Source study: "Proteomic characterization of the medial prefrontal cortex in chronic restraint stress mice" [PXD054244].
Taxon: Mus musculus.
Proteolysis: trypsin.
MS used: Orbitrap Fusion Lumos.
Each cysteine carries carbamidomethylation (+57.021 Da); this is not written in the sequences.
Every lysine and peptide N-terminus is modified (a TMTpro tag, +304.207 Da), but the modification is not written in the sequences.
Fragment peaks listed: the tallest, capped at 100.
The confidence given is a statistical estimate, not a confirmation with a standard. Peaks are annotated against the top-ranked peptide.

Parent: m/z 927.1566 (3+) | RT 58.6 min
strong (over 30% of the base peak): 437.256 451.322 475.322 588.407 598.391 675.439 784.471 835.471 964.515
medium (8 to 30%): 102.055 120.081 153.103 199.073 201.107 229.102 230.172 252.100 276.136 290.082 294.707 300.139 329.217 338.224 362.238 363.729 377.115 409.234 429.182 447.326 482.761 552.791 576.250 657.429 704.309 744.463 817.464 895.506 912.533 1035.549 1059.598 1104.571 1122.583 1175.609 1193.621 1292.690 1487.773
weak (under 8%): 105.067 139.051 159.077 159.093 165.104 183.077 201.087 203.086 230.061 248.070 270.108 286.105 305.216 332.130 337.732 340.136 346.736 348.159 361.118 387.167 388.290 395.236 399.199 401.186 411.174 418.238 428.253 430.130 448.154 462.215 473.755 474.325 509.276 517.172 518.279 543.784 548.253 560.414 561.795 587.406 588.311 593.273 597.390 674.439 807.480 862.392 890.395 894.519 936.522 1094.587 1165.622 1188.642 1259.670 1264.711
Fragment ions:
E immonium 102.055
F immonium 120.081
internal AS 159.077
W immonium 159.093
internal EA-H2O 183.077
internal EA 201.087
internal PM-CO 201.107
internal MA 203.086
internal PM 229.102
internal SC-H2O 230.061
internal SC 248.070
internal FQ 276.136
internal CE 290.082
internal PMA 300.139
whole tag 305.216
internal MAE 332.130
internal AEF 348.159
internal CEA 361.118
b_1 362.238
internal SCE 377.115
internal PMAE 429.182
a_2 447.326
internal SCEA 448.154
y_1 451.322
internal FQW 462.215
b_2 475.322
a_3 560.414
internal PMAEF 576.250
b_3 588.407
y_2 598.391
b_4-H2O 657.429
b_4 675.439
internal PMAEFQ 704.309
y_3 784.471
a_5 807.480
b_5-H2O 817.464
b_5 835.471
y_4-H2O 894.519
y_4-NH3 895.506
y_4 912.533
a_6 936.522
b_6 964.515
b_7 1035.549
y_5 1059.598
a_8 1094.587
b_8-H2O 1104.571
b_8 1122.583
a_9 1165.622
b_9-H2O 1175.609
y_6 1188.642
b_9 1193.621
y_7 1259.670
b_10 1292.690
y_9 1487.773
Matches:
* GILSCEASAVPMAEFQWFK - 0.99
Molecular formula: C115[13C]14H197N25[15N]4O34S2
Error: +3.9 ppm
Bond coverage: 17 of 18
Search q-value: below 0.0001
Protein: Opioid binding protein/cell adhesion molecule-like (Opcml, G5E8G3)
Residues: 240-258
Taxon: Mus musculus
Neutral mass: 2778.448 Da
Residues the ladder does not order: P11-M12